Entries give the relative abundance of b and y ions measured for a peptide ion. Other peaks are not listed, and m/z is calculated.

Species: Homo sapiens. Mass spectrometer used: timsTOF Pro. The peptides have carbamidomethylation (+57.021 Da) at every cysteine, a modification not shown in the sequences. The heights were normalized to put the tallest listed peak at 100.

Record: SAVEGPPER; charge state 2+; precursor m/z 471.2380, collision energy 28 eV
(258.14, 45%) = b3;
(401.21, 31%) = y3;
(498.27, 42%) = y4;
(555.29, 52%) = y5;
(684.33, 100%) = y6;
(783.40, 27%) = y7

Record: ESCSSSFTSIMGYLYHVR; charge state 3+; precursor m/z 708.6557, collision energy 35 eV
(274.19, 54%) = y2;
(344.20, 89%) = y5++;
(464.14, 34%) = b4;
(574.31, 68%) = y4;
(576.31, 47%) = y9++;
(619.82, 77%) = y10++;
(670.34, 83%) = y11++;
(687.39, 29%) = y5;
(743.88, 6%) = y12++;
(787.40, 43%) = y13++;
(830.91, 100%) = y14++;
(850.46, 50%) = y6;
(874.43, 45%) = y15++;
(907.48, 71%) = y7;
(954.44, 69%) = y16++;
(1038.52, 97%) = y8;
(1238.64, 30%) = y10;
(1339.68, 45%) = y11

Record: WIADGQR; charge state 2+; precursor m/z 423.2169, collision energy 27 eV
(300.17, 19%) = b2;
(303.18, 21%) = y2;
(486.23, 20%) = b4;
(546.26, 73%) = y5;
(659.35, 100%) = y6;
(671.31, 24%) = b6

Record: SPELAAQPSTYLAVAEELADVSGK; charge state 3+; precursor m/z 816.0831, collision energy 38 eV
(291.17, 63%) = y3;
(314.13, 63%) = b3;
(427.22, 30%) = b4;
(474.24, 51%) = y9++;
(498.26, 59%) = b5;
(569.29, 43%) = b6;
(576.30, 37%) = y6;
(689.38, 26%) = y7;
(697.35, 53%) = b7;
(818.43, 31%) = y8;
(875.45, 51%) = y17++;
(881.44, 27%) = b9;
(947.47, 100%) = y9;
(982.48, 6%) = b10;
(1018.51, 28%) = y10;
(1117.57, 49%) = y11;
(1145.55, 26%) = b11;
(1329.67, 14%) = b13;
(1428.74, 37%) = b14

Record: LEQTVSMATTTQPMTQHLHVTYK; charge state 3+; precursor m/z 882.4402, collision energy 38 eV
(371.19, 58%) = b3;
(411.22, 37%) = y3;
(472.24, 75%) = b4;
(571.31, 45%) = b5;
(658.34, 63%) = b6;
(677.85, 83%) = y11++;
(792.40, 56%) = y13++;
(842.93, 80%) = y14++;
(893.45, 100%) = y15++;
(928.97, 96%) = y16++;
(994.49, 43%) = y17++;
(1038.01, 71%) = y18++;
(1087.54, 77%) = y19++;
(1126.60, 97%) = y9;
(1138.06, 76%) = y20++;
(1202.09, 73%) = y21++;
(1291.62, 83%) = b12;
(1354.69, 61%) = y11

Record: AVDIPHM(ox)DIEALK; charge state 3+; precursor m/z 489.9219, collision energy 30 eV
(286.14, 48%) = b3;
(331.23, 45%) = y3;
(460.28, 34%) = y4;
(486.74, 62%) = y8++;
(535.27, 100%) = y9++;
(573.36, 44%) = y5;
(591.81, 39%) = y10++;
(688.39, 43%) = y6;
(835.42, 24%) = y7;
(972.48, 35%) = y8;
(1069.53, 28%) = y9

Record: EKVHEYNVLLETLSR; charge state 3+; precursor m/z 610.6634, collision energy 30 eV
(262.15, 23%) = y2;
(375.24, 30%) = y3;
(393.69, 41%) = b6++;
(450.71, 47%) = b7++;
(476.28, 68%) = y4;
(500.25, 100%) = b8++;
(556.79, 38%) = b9++;
(605.33, 97%) = y5;
(613.33, 44%) = b10++;
(623.31, 25%) = b5;
(677.85, 41%) = b11++;
(718.41, 41%) = y6;
(786.38, 23%) = b6;
(786.92, 80%) = y13++;
(831.49, 79%) = y7;
(900.42, 32%) = b7;
(930.56, 34%) = y8;
(999.49, 28%) = b8;
(1112.57, 34%) = b9

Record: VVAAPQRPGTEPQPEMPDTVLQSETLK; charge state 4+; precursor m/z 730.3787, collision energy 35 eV
(490.29, 59%) = y4;
(577.32, 32%) = y5;
(615.83, 72%) = y11++;
(681.35, 100%) = y12++;
(705.38, 50%) = y6;
(722.43, 74%) = b7;
(779.40, 54%) = b15++;
(794.40, 65%) = y14++;
(818.46, 42%) = y7;
(1018.58, 50%) = y9;
(1133.60, 46%) = y10;
(1230.66, 50%) = y11;
(1361.70, 50%) = y12

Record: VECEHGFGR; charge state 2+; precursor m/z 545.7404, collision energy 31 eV
(436.23, 80%) = y4;
(573.29, 41%) = y5;
(702.33, 100%) = y6;
(862.36, 27%) = y7;
(991.41, 36%) = y8

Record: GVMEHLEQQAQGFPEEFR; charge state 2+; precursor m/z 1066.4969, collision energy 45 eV
(554.24, 67%) = b5;
(580.27, 54%) = y4;
(677.33, 57%) = y5;
(796.37, 84%) = b7;
(881.42, 45%) = y7;
(1052.48, 100%) = b9;
(1465.67, 62%) = y12;
(1552.72, 27%) = b14

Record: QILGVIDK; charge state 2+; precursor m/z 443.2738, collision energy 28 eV
(242.15, 49%) = b2;
(262.14, 37%) = y2;
(375.22, 80%) = y3;
(474.29, 18%) = y4;
(511.32, 35%) = b5;
(531.31, 100%) = y5;
(644.40, 32%) = y6;
(757.48, 27%) = y7

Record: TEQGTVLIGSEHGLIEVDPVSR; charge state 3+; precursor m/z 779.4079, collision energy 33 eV
(458.27, 100%) = y4;
(611.33, 77%) = y11++;
(616.29, 48%) = b6;
(729.38, 47%) = b7;
(747.88, 90%) = y14++;
(801.41, 68%) = y7;
(804.42, 79%) = y15++;
(860.97, 73%) = y16++;
(899.48, 47%) = b9;
(910.50, 56%) = y17++;
(961.02, 36%) = y18++;
(986.52, 53%) = b10;
(989.53, 56%) = y19++;
(1053.56, 76%) = y20++

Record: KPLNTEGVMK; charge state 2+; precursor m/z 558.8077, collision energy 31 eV
(226.15, 54%) = b2;
(278.15, 54%) = y2;
(377.22, 39%) = y3;
(434.24, 54%) = y4;
(554.33, 77%) = b5;
(563.29, 54%) = y5;
(664.33, 26%) = y6;
(683.37, 58%) = b6;
(740.39, 67%) = b7;
(778.38, 45%) = y7;
(839.46, 83%) = b8;
(891.46, 100%) = y8;
(970.50, 66%) = b9;
(988.51, 48%) = y9